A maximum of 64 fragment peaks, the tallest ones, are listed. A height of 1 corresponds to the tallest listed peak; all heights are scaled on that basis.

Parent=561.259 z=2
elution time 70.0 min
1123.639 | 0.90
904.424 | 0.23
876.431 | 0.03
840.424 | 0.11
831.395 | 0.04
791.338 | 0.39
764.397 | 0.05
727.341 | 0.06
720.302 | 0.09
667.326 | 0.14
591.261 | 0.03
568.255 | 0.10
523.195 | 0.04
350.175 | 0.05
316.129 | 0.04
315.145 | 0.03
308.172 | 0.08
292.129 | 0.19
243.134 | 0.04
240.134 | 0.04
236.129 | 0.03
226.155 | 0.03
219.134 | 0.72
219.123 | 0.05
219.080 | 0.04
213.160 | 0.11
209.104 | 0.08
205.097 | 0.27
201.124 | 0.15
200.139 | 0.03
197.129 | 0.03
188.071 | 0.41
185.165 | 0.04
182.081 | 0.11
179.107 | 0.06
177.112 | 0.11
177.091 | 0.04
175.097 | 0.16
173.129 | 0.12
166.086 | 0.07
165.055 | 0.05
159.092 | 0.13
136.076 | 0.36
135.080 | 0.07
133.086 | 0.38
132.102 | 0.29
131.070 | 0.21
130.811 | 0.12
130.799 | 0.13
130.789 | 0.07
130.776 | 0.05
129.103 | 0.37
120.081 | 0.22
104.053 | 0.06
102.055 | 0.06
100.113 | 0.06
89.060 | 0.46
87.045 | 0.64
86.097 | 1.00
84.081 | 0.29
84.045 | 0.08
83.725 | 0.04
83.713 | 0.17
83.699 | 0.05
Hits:
1) AHVMEVYSW: 0.90
Modifications: none; Calculated mass: 1120.5012 Da; Matched intensity: 14%; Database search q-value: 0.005; Observed mass: 1120.503 Da; Stretches of unproven order: A1-H2, M4-E5
Peak identities: Y immonium 136.076 | y1+ 205.097 | y2+ 292.129 | b6+ 667.326 | W immonium 159.092 | b5+ 568.255 | E-H2O immonium 84.045 | b3+ 308.172 | b2+ 209.104 | E immonium 102.055 | M immonium 104.053

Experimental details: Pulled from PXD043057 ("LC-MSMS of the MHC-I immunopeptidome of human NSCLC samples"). Species sampled: Homo sapiens. The sample: material: lung tumor tissue; clinical group: non-small cell lung carcinoma; extract: MHC class I immunoprecipitation (W6/32), eluted peptides. These peptides were analyzed without prior protease digestion. The instrument used was orbitrap.